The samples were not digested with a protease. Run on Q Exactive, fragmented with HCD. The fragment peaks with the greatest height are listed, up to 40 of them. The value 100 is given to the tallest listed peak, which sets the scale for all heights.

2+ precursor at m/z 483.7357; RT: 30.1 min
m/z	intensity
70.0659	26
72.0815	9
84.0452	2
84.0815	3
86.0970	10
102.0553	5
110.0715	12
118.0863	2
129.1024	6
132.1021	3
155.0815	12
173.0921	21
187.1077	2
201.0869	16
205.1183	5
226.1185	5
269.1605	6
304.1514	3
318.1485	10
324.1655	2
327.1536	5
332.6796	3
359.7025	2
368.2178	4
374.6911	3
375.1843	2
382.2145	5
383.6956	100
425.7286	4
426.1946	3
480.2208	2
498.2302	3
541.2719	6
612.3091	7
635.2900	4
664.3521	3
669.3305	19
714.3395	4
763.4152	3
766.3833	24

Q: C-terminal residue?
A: The residue is leucine or isoleucine (L/I).

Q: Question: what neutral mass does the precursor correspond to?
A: (m/z − 1.00728) × 2 = 965.457 Da.

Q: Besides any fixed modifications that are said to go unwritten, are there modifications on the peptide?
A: Negative.

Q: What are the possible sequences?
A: AEPGAGSQHL (confidence 0.99)

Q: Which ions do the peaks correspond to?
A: 132.10 is y(1) +L, 269.16 is y(2) +H, 541.27 is y(5) +GSQ, 612.31 is y(6) +A, 669.33 is y(7) +G, 766.38 is y(8) +P, 383.70 is y(8)^2, 201.09 is b(2) +AE, 426.19 is b(5) +PGA, 374.69 is y(8)-18^2, 375.18 is y(8)-17^2, 173.09 is a(2), 155.08 is int(PG), 226.12 is int(PGA), 498.23 is int(PGAGSQ), 70.07 is Imm-P, 84.05 is Imm-E-18, 86.10 is Imm-L/I, 102.06 is Imm-E, 110.07 is Imm-H

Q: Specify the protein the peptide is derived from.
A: DNA replication licensing factor MCM6 (MCM6, Q14566), residues 7 to 16.